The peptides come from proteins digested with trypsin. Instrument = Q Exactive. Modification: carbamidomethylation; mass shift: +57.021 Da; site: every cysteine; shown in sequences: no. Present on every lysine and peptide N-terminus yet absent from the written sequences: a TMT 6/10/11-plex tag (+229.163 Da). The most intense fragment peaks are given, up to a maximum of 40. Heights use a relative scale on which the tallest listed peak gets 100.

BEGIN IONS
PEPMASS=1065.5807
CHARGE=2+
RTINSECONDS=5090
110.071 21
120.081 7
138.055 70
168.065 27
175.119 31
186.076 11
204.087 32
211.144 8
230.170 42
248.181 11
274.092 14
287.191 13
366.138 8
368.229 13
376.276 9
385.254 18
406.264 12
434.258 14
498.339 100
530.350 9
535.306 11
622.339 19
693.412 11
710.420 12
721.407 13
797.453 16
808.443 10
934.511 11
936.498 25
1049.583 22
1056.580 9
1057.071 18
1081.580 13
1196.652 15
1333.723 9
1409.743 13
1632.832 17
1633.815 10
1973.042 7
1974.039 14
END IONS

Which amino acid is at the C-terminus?
It is arginine (R).

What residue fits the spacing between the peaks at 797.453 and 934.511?
The difference is 137.058, which corresponds to histidine (H), residue mass 137.059.

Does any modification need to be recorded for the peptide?
No reportable modification.

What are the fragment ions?
175.119 -> y1; 385.254 -> y3; 498.339 -> y4; 710.420 -> y6; 797.453 -> y7; 934.511 -> y8; 1081.580 -> y9; 1409.743 -> y12; 287.191 -> b1; 434.258 -> b2; 535.306 -> b3; 622.339 -> b4; 721.407 -> b5; 808.443 -> b6; 936.498 -> b7; 1049.583 -> b8; 1196.652 -> b9; 1333.723 -> b10; 1632.832 -> b13; 368.229 -> y3-NH3; 406.264 -> a2; 693.412 -> a5; 1056.580 -> precursor-H2O(2+); 1057.071 -> precursor-NH3(2+); 211.144 -> internal LP; 110.071 -> immonium H; 120.081 -> immonium F; 230.170 -> cleaved tag

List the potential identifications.
GFTSVSQIFHSPDLPIR (0.99)

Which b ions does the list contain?
b1, b2, b3, b4, b5, b6, b7, b8, b9, b10 and b13.

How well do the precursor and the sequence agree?
Error -0.2 ppm vs. calculated m/z 1065.5809.